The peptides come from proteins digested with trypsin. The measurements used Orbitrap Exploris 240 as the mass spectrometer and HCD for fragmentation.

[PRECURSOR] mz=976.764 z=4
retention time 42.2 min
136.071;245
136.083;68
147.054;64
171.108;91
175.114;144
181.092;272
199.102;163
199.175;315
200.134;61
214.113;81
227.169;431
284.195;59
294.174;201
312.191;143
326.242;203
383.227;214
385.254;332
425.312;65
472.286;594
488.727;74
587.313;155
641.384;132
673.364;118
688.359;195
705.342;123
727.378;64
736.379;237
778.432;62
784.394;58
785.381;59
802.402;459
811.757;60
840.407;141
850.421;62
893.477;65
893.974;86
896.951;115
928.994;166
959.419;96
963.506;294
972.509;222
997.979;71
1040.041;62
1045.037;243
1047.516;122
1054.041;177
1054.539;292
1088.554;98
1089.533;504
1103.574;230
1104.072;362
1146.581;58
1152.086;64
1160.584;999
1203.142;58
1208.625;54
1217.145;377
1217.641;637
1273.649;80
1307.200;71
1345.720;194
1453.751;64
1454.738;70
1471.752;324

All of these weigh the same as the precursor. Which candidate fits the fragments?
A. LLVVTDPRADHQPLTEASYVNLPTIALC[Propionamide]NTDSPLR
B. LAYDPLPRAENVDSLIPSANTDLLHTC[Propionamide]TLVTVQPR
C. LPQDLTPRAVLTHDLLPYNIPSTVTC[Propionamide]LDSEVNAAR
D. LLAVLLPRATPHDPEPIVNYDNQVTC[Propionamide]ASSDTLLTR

The peptide is LLVVTDPRADHQPLTEASYVNLPTIALC[Propionamide]NTDSPLR (A).

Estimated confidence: highly likely
Peak assignments: 1217.641 b22++ 13C, 472.286 y4, 1089.533 y9, 802.402 y7, 1217.145 b22++, 1104.072 b20++ 13C, 385.254 y3, 1471.752 y13, 963.506 b18-H2O++, 1054.539 b19++ 13C, 1045.037 b19-H2O++, 736.379 y13++, 1103.574 b20++, 972.509 b18++, 383.227 internal PTIA, 326.242 b3, 688.359 y6, 1345.720 b12, 1054.041 b19++, 928.994 b17++, 587.313 y5, 312.191 internal PLT, 641.384 b6, 705.342 internal PRADHQ, 673.364 b12++, 1088.554 y29+++, 959.419 y8-NH3, 893.974 b16++ 13C, 1273.649 y11, 488.727 y8++, 1454.738 y13-NH3, 893.477 b16++, 425.312 b4, 1152.086 b21-NH3++, 727.378 y13-H2O++, 1453.751 y13-H2O, 778.432 b14++, 811.757 b22+++, 785.381 y7-NH3, 784.394 y7-H2O, 1208.625 b22-NH3++